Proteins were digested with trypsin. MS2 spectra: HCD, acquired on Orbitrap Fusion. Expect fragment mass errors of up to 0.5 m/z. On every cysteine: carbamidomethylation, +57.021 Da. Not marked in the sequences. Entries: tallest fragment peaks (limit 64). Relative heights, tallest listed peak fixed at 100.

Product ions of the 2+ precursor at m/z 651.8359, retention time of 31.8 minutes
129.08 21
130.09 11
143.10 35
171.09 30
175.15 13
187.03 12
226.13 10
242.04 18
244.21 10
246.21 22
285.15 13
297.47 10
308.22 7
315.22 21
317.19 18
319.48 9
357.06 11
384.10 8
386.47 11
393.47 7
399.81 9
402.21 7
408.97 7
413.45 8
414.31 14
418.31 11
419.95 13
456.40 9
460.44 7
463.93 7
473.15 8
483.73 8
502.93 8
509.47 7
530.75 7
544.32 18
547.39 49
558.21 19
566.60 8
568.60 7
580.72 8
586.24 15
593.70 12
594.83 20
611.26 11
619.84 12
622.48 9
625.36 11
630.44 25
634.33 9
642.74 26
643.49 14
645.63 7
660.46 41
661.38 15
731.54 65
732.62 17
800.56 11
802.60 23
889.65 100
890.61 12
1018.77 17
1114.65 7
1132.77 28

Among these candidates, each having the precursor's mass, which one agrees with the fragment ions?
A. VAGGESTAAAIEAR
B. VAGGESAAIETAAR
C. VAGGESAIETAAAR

Result: B, VAGGESAAIETAAR. Tally of matched b and y ions: 13 for A, 18 for B and 14 for C.

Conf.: 99%
Fragment ions: 143.10 -> a2, 171.09 -> b2, 175.15 -> y1, 246.21 -> y2, 285.15 -> b4, 317.19 -> y3, 402.21 -> y8++, 414.31 -> b5, 418.31 -> y4, 473.15 -> a6, 547.39 -> y5, 625.36 -> b8-H2O, 660.46 -> y6, 661.38 -> y6 iso1, 731.54 -> y7, 732.62 -> y7 iso1, 802.60 -> y8, 889.65 -> y9, 890.61 -> y9 iso1, 1018.77 -> y10, 1114.65 -> y12-H2O, 1132.77 -> y12